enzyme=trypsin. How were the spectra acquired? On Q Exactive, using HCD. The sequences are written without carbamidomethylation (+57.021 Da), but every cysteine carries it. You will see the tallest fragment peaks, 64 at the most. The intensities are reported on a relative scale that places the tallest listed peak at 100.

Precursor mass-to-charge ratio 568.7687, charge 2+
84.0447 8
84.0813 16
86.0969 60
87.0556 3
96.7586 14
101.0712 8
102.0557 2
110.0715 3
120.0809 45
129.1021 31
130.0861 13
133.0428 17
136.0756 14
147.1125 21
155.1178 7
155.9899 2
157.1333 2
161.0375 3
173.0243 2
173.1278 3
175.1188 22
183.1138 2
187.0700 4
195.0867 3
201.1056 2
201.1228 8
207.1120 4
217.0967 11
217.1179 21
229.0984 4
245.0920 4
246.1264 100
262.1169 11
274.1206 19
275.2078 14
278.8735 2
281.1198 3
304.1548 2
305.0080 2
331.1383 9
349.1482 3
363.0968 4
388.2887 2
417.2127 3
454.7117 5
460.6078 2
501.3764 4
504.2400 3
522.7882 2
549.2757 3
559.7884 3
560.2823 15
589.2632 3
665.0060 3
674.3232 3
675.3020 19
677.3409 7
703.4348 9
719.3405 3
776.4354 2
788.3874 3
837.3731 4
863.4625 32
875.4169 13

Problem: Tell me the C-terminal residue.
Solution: Arginine (R).

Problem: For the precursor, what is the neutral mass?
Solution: The expression (m/z − 1.00728) × 2 evaluates to 1135.523 Da.

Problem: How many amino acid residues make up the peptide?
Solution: 10 amino acid residues.

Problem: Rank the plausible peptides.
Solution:
- FNSIDGNVDR - high, 99%

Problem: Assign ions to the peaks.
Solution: 86.0969 = imm. L/I, 87.0556 = imm. N, 120.0809 = imm. F, 175.1188 = y1, 245.0920 = b2-NH3, 262.1169 = b2, 331.1383 = b3-H2O, 349.1482 = b3, 560.2823 = y5, 675.3020 = y6, 788.3874 = y7, 875.4169 = y8
Probable co-eluting peptide: CICSDLLKK/2 at m/z 568.79, with 147.1125 = y1, 274.1206 = b2, 275.2078 = y2, 388.2887 = y3, 501.3764 = y4, 703.4348 = y6, 863.4625 = y7